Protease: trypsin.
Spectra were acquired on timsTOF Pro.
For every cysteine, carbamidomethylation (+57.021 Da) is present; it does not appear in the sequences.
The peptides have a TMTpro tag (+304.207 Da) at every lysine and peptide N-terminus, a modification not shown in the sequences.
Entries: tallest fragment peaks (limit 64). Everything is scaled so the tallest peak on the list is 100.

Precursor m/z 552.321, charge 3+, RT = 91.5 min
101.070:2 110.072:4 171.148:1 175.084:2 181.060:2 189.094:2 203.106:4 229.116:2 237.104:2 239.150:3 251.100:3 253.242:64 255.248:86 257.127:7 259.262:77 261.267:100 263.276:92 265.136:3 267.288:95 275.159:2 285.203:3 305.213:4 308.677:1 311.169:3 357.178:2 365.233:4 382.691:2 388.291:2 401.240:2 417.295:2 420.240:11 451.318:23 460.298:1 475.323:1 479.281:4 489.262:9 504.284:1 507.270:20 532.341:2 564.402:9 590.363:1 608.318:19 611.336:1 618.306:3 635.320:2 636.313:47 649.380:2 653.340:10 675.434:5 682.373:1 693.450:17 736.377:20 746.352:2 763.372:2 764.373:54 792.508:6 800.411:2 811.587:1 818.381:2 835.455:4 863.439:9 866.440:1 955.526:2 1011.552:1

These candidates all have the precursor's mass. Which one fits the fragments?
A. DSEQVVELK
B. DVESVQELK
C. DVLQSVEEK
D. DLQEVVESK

Answer: A
Matching the b and y ions to the spectrum gives 9 for A, 4 for B, 2 for C and 2 for D.

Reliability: 0.99
Annotated peaks:
101.07	immonium Q
305.21	whole tag
357.18	internal EQV
420.24	b1+
451.32	y1+
479.28	a2+
489.26	b2-H2O+
507.27	b2+
564.40	y2+
608.32	a3+
618.31	b3-H2O+
636.31	b3+
675.43	y3-H2O+
693.45	y3+
736.38	a4+
764.37	b4+
792.51	y4+
863.44	b5+